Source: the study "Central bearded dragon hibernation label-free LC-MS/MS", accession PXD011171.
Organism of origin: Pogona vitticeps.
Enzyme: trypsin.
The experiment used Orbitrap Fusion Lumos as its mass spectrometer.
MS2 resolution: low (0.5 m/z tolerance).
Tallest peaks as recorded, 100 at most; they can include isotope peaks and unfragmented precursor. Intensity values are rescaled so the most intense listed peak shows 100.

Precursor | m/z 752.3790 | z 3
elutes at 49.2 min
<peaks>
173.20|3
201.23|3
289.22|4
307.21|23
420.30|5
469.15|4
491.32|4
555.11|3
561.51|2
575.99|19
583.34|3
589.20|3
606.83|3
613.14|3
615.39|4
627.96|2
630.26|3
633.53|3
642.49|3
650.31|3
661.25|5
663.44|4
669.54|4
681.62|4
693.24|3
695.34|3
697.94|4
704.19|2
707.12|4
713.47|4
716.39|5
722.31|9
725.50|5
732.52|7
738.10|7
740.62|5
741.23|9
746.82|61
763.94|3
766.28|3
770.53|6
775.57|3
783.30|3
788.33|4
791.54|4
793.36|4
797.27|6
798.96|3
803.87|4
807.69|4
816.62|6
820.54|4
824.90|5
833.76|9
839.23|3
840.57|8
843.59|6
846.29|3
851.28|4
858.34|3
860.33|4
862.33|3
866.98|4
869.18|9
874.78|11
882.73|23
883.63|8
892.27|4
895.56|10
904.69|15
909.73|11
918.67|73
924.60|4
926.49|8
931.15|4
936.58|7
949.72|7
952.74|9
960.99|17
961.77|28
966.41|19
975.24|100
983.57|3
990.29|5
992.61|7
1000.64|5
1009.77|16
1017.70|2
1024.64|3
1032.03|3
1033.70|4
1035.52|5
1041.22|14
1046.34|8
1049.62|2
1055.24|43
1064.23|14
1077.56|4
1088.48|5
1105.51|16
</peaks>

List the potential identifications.
#1 QFTEREQGEVRFSAVALC[Carbamidomethyl]K (firm)

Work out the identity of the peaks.
y_2 at 307.21; y_3 at 420.30; y_4 at 491.32; y_10++ at 575.99; precursor-H2O+++ at 746.82; b_6 at 791.54; b_14++ at 833.76; y_8 at 895.56; b_16-H2O++ at 909.73; b_16++ at 918.67; b_17-H2O++ or b_17-NH3++ at 966.41; b_17++ at 975.24; b_18-H2O++ at 1046.34; b_18++ at 1055.24; y_18++ at 1064.23; b_9 at 1105.51

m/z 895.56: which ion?
The m/z 895.56 peak is y_8, meaning the last 8 residues (FSAVALCK), charge 1+.

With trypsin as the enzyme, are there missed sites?
2, C-terminal to R5 and R11.

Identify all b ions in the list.
b6, b9, b14, b16, b17 and b18.

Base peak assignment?
m/z 975.24, ion b_17++, the first 17 residues (QFTEREQGEVRFSAVAL), charge 2+.